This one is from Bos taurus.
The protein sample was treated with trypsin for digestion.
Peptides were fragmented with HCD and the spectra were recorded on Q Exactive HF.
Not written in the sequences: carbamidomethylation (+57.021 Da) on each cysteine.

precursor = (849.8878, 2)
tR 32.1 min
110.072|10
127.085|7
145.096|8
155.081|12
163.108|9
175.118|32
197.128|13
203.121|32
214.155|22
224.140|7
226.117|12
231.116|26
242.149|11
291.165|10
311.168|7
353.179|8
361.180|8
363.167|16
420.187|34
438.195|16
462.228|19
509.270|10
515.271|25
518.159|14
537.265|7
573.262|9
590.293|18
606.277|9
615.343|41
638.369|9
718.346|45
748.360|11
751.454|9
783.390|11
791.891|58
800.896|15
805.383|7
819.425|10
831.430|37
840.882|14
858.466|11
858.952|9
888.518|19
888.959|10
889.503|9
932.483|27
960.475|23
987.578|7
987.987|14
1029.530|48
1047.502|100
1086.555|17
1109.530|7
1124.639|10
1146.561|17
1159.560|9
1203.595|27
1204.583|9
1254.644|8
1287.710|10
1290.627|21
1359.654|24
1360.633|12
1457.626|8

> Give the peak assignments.
175.118,y1 +R
361.180,y3 +AD
462.228,y4 +T
590.293,y5 +Q
718.346,y6 +Q
831.430,y7 +I
960.475,y8 +E
1047.502,y9 +S
1146.561,y10 +V
1203.595,y11 +G
1290.627,y12 +S
1457.626,y13 +S(ph)
242.149,b2 +QL
573.262,y5-NH3
1359.654,y13-H3PO4
224.140,b2-H2O
311.168,b3-H3PO4
214.155,a2
800.896,parent-H3PO4++
840.882,parent-H2O++

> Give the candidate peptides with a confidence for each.
QLS(ph)SGVSEIQQTADR
Confidence: 95%
Other contenders: n/a

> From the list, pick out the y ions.
y1, y3, y4, y5, y6, y7, y8, y9, y10, y11, y12 and y13.

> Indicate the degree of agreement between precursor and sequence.
With a calculated m/z of 849.8884, the error comes to -0.7 ppm.